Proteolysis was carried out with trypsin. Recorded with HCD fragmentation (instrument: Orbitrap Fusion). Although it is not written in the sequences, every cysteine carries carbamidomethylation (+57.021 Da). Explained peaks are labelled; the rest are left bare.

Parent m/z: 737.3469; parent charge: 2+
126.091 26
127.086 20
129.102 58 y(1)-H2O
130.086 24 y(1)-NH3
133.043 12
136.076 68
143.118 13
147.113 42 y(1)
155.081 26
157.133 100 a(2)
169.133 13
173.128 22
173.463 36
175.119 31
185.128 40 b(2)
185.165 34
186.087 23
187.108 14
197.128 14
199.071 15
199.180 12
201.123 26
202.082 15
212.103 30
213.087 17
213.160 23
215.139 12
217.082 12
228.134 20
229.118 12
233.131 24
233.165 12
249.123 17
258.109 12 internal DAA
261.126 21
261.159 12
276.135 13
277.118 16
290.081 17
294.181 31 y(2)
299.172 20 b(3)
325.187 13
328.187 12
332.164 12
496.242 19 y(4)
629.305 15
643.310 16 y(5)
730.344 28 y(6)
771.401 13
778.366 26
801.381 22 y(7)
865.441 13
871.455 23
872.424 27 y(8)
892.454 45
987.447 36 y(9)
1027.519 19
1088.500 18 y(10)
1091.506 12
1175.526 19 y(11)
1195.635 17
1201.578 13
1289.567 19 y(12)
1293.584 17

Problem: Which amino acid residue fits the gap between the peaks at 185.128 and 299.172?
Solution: Difference 114.044, in line with asparagine (N) (residue mass 114.043).

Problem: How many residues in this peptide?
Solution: A total of 14 residues.

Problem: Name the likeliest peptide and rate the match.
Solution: AINSTDAASFSDFK
ID confidence: 0.99

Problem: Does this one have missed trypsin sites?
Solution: No site was missed.

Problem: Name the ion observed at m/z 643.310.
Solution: The signal at m/z 643.310 corresponds to y(5), namely the last 5 residues (FSDFK), charge 1+.

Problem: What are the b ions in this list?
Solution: b2 and b3.